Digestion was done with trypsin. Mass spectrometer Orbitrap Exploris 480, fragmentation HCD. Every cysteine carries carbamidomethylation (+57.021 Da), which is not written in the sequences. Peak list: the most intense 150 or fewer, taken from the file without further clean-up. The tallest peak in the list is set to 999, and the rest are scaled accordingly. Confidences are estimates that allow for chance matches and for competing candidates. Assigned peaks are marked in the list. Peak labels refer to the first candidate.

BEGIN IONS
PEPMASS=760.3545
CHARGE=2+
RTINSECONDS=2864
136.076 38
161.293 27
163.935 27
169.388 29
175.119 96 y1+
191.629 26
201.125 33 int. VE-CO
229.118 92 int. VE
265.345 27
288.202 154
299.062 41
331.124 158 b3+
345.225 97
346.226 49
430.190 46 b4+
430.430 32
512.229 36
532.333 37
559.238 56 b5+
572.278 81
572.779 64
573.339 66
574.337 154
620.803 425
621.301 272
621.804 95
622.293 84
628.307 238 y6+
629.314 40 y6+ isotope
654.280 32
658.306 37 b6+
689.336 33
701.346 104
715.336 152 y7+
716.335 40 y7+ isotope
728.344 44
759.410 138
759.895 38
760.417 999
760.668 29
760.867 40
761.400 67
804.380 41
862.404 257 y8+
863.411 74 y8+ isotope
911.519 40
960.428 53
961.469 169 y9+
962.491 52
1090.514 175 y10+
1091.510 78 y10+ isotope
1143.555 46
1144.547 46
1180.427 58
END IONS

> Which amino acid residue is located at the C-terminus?
R, arginine.

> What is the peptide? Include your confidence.
SDQVEVFSPPGSDR
Conf.: high, 99%

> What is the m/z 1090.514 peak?
Peak m/z 1090.514 -> y10+: the last 10 residues (EVFSPPGSDR), charge 1+.

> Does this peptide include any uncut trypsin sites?
No missed cleavages.